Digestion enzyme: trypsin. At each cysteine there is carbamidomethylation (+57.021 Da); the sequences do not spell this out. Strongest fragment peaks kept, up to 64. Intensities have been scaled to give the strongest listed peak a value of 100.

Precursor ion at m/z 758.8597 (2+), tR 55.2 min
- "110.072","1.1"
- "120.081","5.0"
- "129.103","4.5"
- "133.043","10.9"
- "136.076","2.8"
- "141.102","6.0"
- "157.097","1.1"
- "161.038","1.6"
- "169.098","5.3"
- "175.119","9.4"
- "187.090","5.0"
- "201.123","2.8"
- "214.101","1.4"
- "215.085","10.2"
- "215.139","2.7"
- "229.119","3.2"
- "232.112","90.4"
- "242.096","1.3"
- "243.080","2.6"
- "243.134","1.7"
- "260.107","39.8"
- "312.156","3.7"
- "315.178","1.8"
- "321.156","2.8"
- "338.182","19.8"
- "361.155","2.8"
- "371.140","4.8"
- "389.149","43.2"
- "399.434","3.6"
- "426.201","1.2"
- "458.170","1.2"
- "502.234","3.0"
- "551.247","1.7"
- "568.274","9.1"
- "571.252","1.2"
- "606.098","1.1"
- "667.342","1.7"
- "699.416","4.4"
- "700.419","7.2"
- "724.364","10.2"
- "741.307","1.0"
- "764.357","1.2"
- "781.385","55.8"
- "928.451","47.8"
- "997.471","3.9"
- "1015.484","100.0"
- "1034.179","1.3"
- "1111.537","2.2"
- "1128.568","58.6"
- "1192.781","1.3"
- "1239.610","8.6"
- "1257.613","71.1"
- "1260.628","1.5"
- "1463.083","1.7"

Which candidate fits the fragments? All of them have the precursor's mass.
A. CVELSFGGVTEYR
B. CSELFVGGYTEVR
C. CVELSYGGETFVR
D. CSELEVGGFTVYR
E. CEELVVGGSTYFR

Option A. A count of matched b and y ions gives 13 for A, 4 for B, 8 for C, 2 for D and 1 for E.

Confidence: firm, 99%
What each peak is: 120.081 (imm F), 129.103 (internal GV-CO), 133.043 (a1), 136.076 (imm Y), 157.097 (internal GV), 175.119 (y1), 201.123 (internal LS), 215.139 (internal EL-CO), 229.119 (internal VE), 232.112 (a2), 242.096 (b2-H2O), 243.134 (internal EL), 260.107 (b2), 321.156 (y2-NH3), 338.182 (y2), 361.155 (a3), 371.140 (b3-H2O), 389.149 (b3), 502.234 (b4), 551.247 (y4-NH3), 568.274 (y4), 571.252 (b5-H2O), 667.342 (y5), 724.364 (y6), 764.357 (y7-NH3), 781.385 (y7), 928.451 (y8), 997.471 (y9-H2O), 1015.484 (y9), 1111.537 (y10-NH3), 1128.568 (y10), 1239.610 (y11-H2O), 1257.613 (y11)